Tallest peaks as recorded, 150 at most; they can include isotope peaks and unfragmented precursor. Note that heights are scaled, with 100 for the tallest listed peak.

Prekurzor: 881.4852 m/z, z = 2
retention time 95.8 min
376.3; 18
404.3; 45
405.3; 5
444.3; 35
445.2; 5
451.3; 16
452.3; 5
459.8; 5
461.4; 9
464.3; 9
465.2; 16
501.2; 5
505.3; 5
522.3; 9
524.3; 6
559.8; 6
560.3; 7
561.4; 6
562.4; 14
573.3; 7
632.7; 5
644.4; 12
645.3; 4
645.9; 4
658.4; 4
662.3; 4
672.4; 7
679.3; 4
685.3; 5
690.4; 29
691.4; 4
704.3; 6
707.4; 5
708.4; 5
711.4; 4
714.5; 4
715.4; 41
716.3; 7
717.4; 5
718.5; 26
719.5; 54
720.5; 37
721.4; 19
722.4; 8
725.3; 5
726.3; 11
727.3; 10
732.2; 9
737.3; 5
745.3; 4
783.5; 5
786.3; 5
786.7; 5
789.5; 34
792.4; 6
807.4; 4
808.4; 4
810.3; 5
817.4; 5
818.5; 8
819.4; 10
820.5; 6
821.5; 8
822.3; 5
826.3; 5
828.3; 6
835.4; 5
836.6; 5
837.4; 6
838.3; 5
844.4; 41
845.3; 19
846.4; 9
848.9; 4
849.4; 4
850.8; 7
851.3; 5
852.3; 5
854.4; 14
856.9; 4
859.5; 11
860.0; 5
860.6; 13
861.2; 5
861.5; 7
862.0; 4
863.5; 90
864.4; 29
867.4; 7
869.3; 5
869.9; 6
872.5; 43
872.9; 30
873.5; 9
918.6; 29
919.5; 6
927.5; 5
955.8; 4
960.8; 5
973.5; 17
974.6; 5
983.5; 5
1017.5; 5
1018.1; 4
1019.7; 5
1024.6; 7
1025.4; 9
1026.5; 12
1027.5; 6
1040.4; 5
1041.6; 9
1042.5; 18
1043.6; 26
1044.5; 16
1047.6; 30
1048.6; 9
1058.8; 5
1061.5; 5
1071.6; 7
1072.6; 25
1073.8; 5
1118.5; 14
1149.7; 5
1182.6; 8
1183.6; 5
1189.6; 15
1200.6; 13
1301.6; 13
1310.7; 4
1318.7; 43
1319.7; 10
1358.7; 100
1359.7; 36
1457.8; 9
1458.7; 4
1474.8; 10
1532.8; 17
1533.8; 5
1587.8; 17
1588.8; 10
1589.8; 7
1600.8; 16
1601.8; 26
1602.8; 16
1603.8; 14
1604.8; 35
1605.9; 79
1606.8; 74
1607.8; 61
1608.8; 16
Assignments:
a1	376.3
b1	404.3
b1 iso1	405.3
y4	444.3
y4 iso1	445.2
b2	461.4
b3	562.4
y5	573.3
y6	644.4
y6 iso1	645.3
a4	662.3
b4-H2O	672.4
b4	690.4
b4 iso1	691.4
y7	715.4
y7 iso1	716.3
b5	789.5
y8	844.4
y8 iso1	845.3
parent-H2O^2	872.5
b6	918.6
b6 iso1	919.5
y9	973.5
y9 iso1	974.6
b7	1047.6
b7 iso1	1048.6
y10	1072.6
b8	1118.5
y11-H2O	1182.6
b9	1189.6
y11	1200.6
y12	1301.6
b10	1318.7
b10 iso1	1319.7
y13	1358.7
y13 iso1	1359.7
b12-NH3	1457.8
b12-NH3 iso1	1458.7
b12	1474.8
b13	1587.8
b13 iso1	1588.8
Peptide: [+304.2071]-VGTQVEEAAEGVLR - confident
Mods: a TMTpro tag on the N-terminus; Chemical formula: C69[13C]7H129N19[15N]2O26; Monoisotopic mass: 1760.9593 Da; Bond coverage: 12 of 13; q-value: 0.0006; Taxon: Homo sapiens; Precursor neutral mass: 1760.956 Da; Order not fixed by the main ion series: G11-V12

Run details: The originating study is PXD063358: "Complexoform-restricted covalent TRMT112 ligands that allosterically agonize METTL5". The sample was prepared from Homo sapiens. Recorded for this sample: strain: Ramos; material: cells; extract: streptavidin enrichment of probe-labelled proteins (protein-directed ABPP); method: TMT multiplex, MS3, Orbitrap; multiplexed conditions: DMSO or competitors FWG-1A, FWG-1B, FWG-2A, FWG-2B (50 µM, 3 h) followed by alkyne probes FWG-3A, FWG-3B, FWG-4A, FWG-4B (10 µM, 1 h); fraction: 04. The digesting enzyme was trypsin. Fragmentation by CID. Expect fragment mass errors of up to 0.5 m/z.